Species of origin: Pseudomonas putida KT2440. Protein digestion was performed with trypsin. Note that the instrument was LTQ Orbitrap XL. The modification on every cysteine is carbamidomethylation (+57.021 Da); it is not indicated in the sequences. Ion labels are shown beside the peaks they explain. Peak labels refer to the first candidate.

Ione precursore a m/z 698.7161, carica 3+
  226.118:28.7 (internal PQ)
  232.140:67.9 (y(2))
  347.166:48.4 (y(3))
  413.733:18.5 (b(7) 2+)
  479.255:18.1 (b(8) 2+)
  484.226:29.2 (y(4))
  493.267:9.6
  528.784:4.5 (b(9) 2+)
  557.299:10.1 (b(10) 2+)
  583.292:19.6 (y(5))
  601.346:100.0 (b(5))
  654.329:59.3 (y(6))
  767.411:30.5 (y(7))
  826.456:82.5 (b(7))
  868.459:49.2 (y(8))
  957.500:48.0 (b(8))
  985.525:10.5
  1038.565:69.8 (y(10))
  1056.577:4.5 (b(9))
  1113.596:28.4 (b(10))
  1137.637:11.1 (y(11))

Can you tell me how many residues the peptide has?
Number of residues: 19.

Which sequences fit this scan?
RSMILPQMVGLTIAVHN[Deamidated]GR, probability 99%

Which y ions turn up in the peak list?
y2, y3, y4, y5, y6, y7, y8, y10 and y11.

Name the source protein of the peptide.
Small ribosomal subunit protein uS19 (rpsS, Q88QN1), residues 37 to 55.

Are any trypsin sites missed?
Missed cleavage count: 1; located after R1.